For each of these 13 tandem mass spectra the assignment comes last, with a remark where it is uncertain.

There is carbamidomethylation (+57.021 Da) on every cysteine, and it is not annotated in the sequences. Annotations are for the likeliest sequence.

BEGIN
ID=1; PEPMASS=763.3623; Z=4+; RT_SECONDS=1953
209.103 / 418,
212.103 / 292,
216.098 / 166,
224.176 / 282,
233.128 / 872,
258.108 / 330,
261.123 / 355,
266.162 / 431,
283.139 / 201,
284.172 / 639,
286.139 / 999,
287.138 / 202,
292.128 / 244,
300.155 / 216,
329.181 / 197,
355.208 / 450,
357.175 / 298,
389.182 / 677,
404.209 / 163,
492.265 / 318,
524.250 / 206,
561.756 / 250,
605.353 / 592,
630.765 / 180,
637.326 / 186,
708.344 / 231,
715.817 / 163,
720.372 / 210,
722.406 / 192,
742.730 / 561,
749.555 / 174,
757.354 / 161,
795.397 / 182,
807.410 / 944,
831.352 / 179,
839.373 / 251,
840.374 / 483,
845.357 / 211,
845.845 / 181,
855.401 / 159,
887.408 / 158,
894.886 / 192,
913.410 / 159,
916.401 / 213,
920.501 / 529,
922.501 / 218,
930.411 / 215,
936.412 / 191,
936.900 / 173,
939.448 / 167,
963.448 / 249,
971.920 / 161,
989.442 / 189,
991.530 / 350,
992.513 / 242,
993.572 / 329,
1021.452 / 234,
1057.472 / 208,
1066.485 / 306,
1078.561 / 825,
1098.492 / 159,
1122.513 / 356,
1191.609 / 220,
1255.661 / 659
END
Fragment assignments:
209.103 → internal AH
212.103 → internal PN
216.098 → internal TN
258.108 → internal ADA
266.162 → y2-H2O
283.139 → internal PNA
284.172 → y2
286.139 → b3
300.155 → internal DAL
329.181 → a4
355.208 → y3
357.175 → b4
404.209 → y7(2+)
492.265 → y4
605.353 → y5
715.817 → b14(2+)
720.372 → y6
807.410 → y7
855.401 → y16-CH4SO(2+)
887.408 → y16(2+)
894.886 → b17(2+)
920.501 → y8
930.411 → b18(2+)
936.412 → y17-NH3(2+)
991.530 → y9
1021.452 → b20-H2O(2+)
1057.472 → b21-NH3(2+)
1078.561 → y10
1098.492 → y20(2+)
1122.513 → b22(2+)
Proposed peptide: VADALTNAVAHVDDM(ox)PNALSALSDLHAHK with a calcium ion in place of two protons (+37.947 Da); the site is not settled (good, 85%); or something else (speculative, 15%)

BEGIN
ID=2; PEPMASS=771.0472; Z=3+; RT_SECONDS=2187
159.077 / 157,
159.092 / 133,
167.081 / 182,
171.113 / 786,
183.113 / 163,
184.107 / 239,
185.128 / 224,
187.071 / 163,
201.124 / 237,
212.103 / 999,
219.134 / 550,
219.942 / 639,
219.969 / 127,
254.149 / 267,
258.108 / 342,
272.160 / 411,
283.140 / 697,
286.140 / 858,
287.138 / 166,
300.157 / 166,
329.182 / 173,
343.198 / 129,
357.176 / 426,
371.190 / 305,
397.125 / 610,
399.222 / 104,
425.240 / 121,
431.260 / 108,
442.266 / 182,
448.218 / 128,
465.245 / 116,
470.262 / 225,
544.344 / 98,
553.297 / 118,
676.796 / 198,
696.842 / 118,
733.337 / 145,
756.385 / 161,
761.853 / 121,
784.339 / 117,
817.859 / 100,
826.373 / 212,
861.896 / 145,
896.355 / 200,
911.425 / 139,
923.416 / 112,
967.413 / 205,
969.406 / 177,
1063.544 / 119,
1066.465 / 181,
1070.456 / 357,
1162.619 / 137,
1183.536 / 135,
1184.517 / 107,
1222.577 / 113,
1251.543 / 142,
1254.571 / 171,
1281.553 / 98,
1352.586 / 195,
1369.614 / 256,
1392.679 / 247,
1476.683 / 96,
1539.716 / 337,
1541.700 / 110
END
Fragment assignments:
171.113 → b2
201.124 → y2-H2O
219.134 → y2
258.108 → internal ADA
272.160 → y3-H2O
283.140 → internal PNA
286.140 → b3
300.157 → internal DAL
329.182 → a4
343.198 → internal ALSA
357.176 → b4
371.190 → internal ADAL
442.266 → a5
470.262 → b5
553.297 → b6-H2O
696.842 → b14(2+)
756.385 → b8
761.853 → b15-NH3(2+)
911.425 → b18(2+)
1063.544 → b11
1162.619 → b12
1392.679 → b14
1539.716 → b15
Proposed peptide: VADALTNAVAHVDDM(ox)PNALSALS (firm, 98%)
Modified residues: oxidation on M15
Backbone bonds with an ion: 11 of 22
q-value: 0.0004
Cleavage: one end was not made by the enzyme

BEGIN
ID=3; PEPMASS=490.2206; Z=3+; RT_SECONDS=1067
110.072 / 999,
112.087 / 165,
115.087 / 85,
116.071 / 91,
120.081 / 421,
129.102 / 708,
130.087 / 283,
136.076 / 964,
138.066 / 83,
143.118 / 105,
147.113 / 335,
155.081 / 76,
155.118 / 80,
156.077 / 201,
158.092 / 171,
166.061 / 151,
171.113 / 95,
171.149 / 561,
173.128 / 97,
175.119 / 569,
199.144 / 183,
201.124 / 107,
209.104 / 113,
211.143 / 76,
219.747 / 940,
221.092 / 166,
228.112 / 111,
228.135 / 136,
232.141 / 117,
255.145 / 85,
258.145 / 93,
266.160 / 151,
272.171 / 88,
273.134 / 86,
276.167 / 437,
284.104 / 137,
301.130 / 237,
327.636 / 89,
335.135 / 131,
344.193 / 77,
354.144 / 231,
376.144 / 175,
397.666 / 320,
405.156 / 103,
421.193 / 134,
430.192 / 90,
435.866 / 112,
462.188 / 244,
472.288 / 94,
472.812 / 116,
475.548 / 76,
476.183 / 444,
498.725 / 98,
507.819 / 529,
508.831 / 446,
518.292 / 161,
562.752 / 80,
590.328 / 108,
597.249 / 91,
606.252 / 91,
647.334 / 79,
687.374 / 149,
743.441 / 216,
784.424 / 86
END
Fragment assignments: no assignments
Proposed peptide: no reliable match

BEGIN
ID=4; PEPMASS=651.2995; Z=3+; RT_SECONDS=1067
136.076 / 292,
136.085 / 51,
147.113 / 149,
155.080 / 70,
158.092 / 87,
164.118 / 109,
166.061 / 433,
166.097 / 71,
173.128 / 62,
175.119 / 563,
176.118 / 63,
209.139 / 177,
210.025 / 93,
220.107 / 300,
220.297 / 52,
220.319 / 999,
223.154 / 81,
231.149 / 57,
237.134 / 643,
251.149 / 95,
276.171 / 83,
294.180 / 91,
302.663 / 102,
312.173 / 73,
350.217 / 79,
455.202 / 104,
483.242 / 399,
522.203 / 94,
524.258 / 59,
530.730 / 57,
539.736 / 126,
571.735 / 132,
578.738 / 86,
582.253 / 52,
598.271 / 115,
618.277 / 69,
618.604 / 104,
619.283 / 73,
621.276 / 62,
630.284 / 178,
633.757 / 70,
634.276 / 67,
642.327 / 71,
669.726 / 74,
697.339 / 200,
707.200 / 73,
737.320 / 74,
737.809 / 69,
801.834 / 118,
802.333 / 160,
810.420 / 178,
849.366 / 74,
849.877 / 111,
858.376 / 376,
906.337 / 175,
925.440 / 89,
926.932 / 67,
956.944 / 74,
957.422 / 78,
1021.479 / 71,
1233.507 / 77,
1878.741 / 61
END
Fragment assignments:
158.092 → y1-NH3
175.119 → y1
209.139 → a2
237.134 → b2
312.173 → y2
350.217 → b3
483.242 → y4
571.735 → b10(2+)
598.271 → y5
618.277 → y16(3+)
697.339 → y6
801.834 → y14(2+)
802.333 → y14(2+) M+1
810.420 → y7
849.366 → y15-H2O(2+)
849.877 → y15-NH3(2+)
858.376 → y15(2+)
925.440 → y8
Proposed peptide: VHLENMGSHDIVDGNHR, carrying a sodium ion in place of a proton (+21.982 Da) at an undetermined site (good, 90%)

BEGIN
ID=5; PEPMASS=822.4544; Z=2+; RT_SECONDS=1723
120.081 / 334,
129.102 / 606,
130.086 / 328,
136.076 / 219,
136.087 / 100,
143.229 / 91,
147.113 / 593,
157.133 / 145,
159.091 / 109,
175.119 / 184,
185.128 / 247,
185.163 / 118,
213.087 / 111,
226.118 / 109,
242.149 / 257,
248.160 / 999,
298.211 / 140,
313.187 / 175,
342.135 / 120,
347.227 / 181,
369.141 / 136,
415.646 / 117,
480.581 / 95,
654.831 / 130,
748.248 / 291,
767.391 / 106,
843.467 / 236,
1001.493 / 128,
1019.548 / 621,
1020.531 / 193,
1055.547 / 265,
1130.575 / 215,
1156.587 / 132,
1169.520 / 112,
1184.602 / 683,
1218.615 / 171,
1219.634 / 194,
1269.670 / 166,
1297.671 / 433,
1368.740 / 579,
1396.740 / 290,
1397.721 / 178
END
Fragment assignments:
129.102 → y1-H2O
130.086 → y1-NH3
147.113 → y1
157.133 → a2
185.128 → b2
226.118 → internal QP
242.149 → internal LQ
248.160 → y2
298.211 → b3
313.187 → internal ALQ
347.227 → y3
1055.547 → b10
1130.575 → y10-NH3
1269.670 → a12
1297.671 → b12
1368.740 → a13
1396.740 → b13
Proposed peptide: LALQAQPVPDELVTK and a sodium ion in place of a proton (+21.982 Da), position not fixed by the fragments (good, 90%)

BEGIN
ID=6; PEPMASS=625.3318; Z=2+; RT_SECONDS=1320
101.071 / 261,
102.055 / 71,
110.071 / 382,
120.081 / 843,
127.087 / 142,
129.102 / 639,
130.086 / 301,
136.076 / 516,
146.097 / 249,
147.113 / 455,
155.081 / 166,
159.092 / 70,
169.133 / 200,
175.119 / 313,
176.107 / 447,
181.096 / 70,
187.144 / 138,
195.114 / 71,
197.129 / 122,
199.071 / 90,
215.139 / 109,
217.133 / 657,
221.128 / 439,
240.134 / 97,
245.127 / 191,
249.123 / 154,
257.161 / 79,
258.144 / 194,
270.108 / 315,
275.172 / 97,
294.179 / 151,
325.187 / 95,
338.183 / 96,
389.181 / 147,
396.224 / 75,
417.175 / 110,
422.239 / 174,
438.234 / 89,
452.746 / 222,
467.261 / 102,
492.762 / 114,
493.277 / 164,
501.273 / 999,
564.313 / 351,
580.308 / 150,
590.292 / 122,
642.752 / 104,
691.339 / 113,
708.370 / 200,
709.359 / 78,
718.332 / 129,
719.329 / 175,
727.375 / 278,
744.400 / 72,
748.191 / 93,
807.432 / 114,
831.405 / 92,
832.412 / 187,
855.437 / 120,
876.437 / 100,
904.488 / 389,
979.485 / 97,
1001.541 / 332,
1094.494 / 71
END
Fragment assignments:
101.071 → imm Q
120.081 → imm F
129.102 → y1-H2O
130.086 → y1-NH3
136.076 → imm Y
147.113 → y1
169.133 → internal PV-CO
195.114 → internal PP
197.129 → internal PV
221.128 → a2
249.123 → b2
257.161 → y2-H2O
258.144 → y2-NH3
275.172 → y2
294.179 → internal PPV
325.187 → internal PVQ
396.224 → internal PVQA
422.239 → internal PPVQ
438.234 → y3
452.746 → y8(2+)
467.261 → internal PVQAA
492.762 → y9-NH3(2+)
493.277 → internal PPVQA
501.273 → y9(2+)
564.313 → internal PPVQAA
580.308 → y5
691.339 → y6-NH3
708.370 → y6
807.432 → y7
904.488 → y8
1001.541 → y9
Proposed peptide: FTPPVQAAYQK (firm, 99%)
Modified residues: none
Backbone bonds with an ion: 8 of 10
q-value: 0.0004
Cleavage: one end was not made by the enzyme

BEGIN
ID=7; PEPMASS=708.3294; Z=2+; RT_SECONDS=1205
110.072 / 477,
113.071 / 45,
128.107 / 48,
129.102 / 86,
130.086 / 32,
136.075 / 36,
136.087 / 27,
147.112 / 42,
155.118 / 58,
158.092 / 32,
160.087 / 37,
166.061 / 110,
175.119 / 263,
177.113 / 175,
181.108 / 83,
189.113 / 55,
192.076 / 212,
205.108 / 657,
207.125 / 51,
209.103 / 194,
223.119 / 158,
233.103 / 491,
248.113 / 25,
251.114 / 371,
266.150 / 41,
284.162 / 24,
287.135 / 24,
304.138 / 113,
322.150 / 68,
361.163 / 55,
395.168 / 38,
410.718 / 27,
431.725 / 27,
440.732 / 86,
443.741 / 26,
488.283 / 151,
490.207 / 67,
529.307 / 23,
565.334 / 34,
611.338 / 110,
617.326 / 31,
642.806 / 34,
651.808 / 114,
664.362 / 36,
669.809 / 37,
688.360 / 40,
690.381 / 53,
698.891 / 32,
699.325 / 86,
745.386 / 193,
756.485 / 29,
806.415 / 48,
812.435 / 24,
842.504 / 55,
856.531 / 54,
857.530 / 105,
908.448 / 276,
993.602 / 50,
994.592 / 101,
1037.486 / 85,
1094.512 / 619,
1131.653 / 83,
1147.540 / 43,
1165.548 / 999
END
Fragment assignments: no assignments
Proposed peptide: unassigned

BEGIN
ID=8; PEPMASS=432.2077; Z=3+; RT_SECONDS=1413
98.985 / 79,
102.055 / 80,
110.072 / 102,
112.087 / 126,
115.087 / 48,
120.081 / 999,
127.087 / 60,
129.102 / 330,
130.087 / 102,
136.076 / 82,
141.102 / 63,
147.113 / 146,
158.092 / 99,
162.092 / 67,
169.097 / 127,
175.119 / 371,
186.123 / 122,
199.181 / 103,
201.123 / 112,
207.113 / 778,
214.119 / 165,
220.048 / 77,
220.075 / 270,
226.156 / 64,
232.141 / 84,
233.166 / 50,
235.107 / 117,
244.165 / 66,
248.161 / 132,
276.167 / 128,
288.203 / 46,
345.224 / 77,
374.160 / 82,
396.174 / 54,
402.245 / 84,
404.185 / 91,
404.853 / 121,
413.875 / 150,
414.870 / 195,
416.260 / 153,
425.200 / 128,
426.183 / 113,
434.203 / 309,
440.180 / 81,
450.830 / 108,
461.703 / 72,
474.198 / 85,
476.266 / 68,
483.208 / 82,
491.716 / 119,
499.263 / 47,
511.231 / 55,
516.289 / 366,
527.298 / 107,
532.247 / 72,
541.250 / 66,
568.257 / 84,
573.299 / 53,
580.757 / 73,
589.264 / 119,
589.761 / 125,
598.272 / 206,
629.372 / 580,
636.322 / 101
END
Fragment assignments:
112.087 → imm R-NH3
158.092 → y1-NH3
175.119 → y1
186.123 → a2
214.119 → b2
232.141 → y2
345.224 → y3
416.260 → y4
425.200 → y9-H2O(2+)
434.203 → y9(2+)
483.208 → y10-NH3(2+)
491.716 → y10(2+)
532.247 → y11-H2O(2+)
541.250 → y11(2+)
589.264 → y12-H2O(2+)
589.761 → y12-NH3(2+)
598.272 → y12(2+)
Proposed peptide: VNVDAVGGEALGR and a calcium ion in place of two protons (+37.947 Da), position not fixed by the fragments (good, 90%)

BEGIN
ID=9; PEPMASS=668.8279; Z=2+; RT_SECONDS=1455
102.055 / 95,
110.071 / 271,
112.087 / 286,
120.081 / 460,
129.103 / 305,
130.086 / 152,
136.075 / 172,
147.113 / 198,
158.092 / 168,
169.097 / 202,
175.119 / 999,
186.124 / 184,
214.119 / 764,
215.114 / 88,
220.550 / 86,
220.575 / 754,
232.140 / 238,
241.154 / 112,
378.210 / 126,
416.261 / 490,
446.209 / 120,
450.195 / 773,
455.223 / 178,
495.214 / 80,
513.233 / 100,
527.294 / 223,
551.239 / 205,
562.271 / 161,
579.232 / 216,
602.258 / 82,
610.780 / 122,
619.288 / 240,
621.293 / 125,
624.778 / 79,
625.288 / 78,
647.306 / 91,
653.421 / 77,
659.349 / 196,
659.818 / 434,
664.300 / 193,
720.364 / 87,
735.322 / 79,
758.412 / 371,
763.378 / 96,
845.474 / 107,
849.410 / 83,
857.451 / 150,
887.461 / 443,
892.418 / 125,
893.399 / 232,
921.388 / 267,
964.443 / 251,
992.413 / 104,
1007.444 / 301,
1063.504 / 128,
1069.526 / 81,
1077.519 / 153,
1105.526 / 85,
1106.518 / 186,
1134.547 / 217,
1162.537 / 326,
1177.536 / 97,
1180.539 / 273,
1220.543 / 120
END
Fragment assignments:
102.055 → imm E
112.087 → imm R-NH3
158.092 → y1-NH3
175.119 → y1
186.124 → a2
214.119 → b2
215.114 → y2-NH3
232.140 → y2
416.261 → y4
450.195 → b4
527.294 → y5-H2O
551.239 → a5
562.271 → y11(2+)
579.232 → b5
610.780 → y12-NH3(2+)
619.288 → y12(2+)
659.349 → y7
659.818 → prec-H2O(2+)
735.322 → b7
758.412 → y8
887.461 → y9
893.399 → a9
921.388 → b9
992.413 → b10
1007.444 → y10-NH3
1077.519 → a11
1105.526 → b11
1106.518 → y11-NH3
1162.537 → b12
1220.543 → y12-NH3
Proposed peptide: VNVDEVGGEALGR and a sodium ion in place of a proton (+21.982 Da), position not fixed by the fragments (good, 90%)

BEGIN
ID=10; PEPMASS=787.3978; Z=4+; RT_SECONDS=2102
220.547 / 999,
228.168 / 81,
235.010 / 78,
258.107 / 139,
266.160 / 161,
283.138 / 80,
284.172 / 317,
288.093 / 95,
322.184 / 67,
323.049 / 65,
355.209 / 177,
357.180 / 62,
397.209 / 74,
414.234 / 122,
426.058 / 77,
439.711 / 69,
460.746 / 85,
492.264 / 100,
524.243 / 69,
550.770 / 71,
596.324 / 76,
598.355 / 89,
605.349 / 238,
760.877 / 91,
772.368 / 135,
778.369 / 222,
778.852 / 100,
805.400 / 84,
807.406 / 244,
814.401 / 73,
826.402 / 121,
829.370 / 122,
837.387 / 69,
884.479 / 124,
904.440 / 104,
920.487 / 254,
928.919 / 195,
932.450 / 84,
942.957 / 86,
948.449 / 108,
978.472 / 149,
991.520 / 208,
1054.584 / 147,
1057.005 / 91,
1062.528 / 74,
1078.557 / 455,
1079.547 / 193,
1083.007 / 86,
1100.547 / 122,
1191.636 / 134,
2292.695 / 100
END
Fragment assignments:
228.168 → b2
258.107 → internal ADA
266.160 → y2-H2O
283.138 → internal PNA
284.172 → y2
322.184 → internal LHA
355.209 → y3
397.209 → b4-NH3
414.234 → b4
460.746 → y8(2+)
492.264 → y4
596.324 → b12(2+)
598.355 → b6
605.349 → y5
807.406 → y7
837.387 → b16(2+)
884.479 → b9
920.487 → y8
928.919 → y17(2+)
942.957 → b18(2+)
978.472 → b19(2+)
991.520 → y9
1054.584 → b11
1078.557 → y10
1191.636 → b12
Proposed peptide: KVADALTNAVAHVDDMPNALSALSDLHAHK with a sodium ion in place of a proton (+21.982 Da); the site is not settled (good, 90%)

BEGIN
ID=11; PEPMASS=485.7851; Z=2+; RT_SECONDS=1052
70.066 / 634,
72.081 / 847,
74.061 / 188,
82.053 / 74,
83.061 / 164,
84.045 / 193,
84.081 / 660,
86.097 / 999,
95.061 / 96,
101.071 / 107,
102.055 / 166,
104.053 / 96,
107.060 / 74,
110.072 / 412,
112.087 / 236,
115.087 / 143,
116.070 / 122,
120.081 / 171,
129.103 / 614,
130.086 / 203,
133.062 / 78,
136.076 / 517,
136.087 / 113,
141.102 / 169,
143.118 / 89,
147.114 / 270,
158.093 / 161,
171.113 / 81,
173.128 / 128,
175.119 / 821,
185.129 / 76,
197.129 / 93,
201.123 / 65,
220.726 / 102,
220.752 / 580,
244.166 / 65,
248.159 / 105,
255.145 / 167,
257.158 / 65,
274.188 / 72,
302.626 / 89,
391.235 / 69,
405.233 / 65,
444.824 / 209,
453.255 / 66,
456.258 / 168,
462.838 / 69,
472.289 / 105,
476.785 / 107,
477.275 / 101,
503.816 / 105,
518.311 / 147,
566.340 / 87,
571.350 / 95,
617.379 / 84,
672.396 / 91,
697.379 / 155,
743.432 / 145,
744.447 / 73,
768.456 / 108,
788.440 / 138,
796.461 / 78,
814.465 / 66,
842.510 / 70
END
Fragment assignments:
72.081 → imm V
86.097 → imm L/I
104.053 → imm M
112.087 → imm R-NH3
158.093 → y1-NH3
175.119 → y1
257.158 → y2-NH3
274.188 → y2
405.233 → y3
453.255 → b4
476.785 → prec-H2O(2+)
477.275 → prec-NH3(2+)
518.311 → y4
566.340 → b5
617.379 → y5
697.379 → b6
768.456 → a7
788.440 → y7
796.461 → b7
Proposed peptide: (+26)-RGNVIMVR (fair, 80%); or something else (speculative, 20%)

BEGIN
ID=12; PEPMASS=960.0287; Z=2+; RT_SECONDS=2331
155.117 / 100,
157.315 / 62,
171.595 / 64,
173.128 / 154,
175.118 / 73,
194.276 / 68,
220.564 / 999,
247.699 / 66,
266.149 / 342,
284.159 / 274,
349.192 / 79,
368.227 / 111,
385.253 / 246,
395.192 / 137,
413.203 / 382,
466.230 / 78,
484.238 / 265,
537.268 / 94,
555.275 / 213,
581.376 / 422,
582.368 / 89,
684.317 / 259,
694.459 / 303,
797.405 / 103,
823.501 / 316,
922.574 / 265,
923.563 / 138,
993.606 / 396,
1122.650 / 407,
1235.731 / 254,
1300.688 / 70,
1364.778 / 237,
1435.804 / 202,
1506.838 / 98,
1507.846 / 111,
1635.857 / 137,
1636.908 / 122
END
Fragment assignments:
175.118 → y1
266.149 → b2-H2O
284.159 → b2
368.227 → y3-NH3
385.253 → y3
395.192 → b3-H2O
413.203 → b3
466.230 → b4-H2O
484.238 → b4
537.268 → b5-H2O
555.275 → b5
581.376 → y5
684.317 → b6
694.459 → y6
797.405 → b7
823.501 → y7
922.574 → y8
993.606 → y9
1122.650 → y10
1235.731 → y11
1364.778 → y12
1435.804 → y13
1506.838 → y14
1507.846 → y14 M+1
Proposed peptide: (ac)-LQEAAELEAVELPVPIR (good, 85%); or something else (speculative, 15%)
Modified residues: acetylation on the N-terminus
Backbone bonds with an ion: 13 of 16
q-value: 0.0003

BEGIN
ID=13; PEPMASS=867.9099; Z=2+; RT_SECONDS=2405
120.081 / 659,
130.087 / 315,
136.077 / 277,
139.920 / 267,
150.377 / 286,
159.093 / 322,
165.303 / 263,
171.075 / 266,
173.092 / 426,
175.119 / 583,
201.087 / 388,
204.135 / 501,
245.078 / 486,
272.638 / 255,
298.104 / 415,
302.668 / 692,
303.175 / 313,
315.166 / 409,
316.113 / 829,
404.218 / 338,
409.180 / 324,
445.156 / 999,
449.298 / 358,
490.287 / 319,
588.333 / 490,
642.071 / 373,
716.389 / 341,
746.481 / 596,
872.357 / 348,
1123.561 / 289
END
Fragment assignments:
120.081 → imm F
130.087 → y1-NH3
173.092 → a2
201.087 → b2
204.135 → y2
245.078 → internal DE
298.104 → b3-H2O
315.166 → y3-H2O
316.113 → b3
404.218 → y4
445.156 → b4
588.333 → y6
716.389 → y7
872.357 → b8
Proposed peptide: (+26)-SSDEIENAFQALAEGK (good, 90%)
Modified residues: an acetaldehyde adduct on the N-terminus
Backbone bonds with an ion: 8 of 15
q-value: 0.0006

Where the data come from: The digesting enzyme was trypsin. Run on Q Exactive HF, fragmented with HCD.